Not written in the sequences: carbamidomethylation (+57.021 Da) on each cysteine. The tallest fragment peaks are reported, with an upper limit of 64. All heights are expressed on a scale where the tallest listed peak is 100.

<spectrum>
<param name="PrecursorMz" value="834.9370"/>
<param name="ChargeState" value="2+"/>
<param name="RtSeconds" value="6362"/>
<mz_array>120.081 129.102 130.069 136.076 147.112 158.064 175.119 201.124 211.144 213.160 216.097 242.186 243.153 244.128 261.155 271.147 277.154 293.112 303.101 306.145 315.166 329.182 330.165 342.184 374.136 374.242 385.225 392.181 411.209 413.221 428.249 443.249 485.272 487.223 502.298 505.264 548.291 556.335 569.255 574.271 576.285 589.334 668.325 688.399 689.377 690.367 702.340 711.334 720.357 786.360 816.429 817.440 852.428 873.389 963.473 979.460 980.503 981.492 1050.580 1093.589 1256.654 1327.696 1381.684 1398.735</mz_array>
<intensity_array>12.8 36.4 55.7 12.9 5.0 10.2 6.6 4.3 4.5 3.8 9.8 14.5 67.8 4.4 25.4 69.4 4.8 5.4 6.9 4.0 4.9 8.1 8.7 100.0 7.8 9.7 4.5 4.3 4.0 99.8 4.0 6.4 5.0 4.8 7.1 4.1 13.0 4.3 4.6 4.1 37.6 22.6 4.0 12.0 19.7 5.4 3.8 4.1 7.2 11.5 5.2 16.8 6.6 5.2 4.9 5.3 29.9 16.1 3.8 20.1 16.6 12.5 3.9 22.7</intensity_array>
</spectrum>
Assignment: [Delta:H(2)C(2)]-MLAAYLYEVSQLKN, probability 0.90
Modifications: an acetaldehyde adduct on the N-terminus; Precursor mass error: +0.1 ppm; Backbone bonds with an ion: 12 of 13
Fragment assignments:
261.155	y2
374.242	y3
502.298	y4
589.334	y5
688.399	y6
817.440	y7
980.503	y8
1093.589	y9
1256.654	y10
1327.696	y11
1398.735	y12
158.064	b1
271.147	b2
342.184	b3
413.221	b4
576.285	b5
689.377	b6
852.428	b7
244.128	y2-NH3
485.272	y4-NH3
1381.684	y12-NH3
963.473	b8-H2O
130.069	a1
243.153	a2
385.225	a4
548.291	a5
216.097	int. SQ
242.186	int. LK
277.154	int. YL
293.112	int. YE
306.145	int. AAY
315.166	int. VSQ
329.182	int. SQL
392.181	int. YEV
428.249	int. VSQL
505.264	int. LYEV
136.076	immonium Y

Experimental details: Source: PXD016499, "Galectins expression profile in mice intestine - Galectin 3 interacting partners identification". In terms of species, the sample is from Mus musculus. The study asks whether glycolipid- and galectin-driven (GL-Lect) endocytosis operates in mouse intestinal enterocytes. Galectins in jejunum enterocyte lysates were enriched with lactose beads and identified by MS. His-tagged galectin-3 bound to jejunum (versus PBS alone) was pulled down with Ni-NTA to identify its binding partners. Sample conditions: strain: C57BL/6; material: jejunum enterocytes. Proteins were digested with trypsin. Fragmentation was carried out by HCD.